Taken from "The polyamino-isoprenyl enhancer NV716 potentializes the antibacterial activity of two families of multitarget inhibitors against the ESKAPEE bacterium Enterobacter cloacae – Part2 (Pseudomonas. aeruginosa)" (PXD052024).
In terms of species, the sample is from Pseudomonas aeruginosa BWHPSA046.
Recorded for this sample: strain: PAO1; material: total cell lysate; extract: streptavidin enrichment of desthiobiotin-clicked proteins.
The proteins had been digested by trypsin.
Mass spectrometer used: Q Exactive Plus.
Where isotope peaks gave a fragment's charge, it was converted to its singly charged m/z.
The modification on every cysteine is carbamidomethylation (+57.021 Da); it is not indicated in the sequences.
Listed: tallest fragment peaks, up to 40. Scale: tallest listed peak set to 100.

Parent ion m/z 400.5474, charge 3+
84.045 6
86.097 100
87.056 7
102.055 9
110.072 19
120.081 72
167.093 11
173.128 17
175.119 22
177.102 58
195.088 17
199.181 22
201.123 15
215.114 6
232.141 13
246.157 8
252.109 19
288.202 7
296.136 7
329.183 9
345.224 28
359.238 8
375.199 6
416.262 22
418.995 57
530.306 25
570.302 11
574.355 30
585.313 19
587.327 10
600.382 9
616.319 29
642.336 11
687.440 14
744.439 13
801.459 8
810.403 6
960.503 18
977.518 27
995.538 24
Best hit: none found
Neutral mass: 1198.620 Da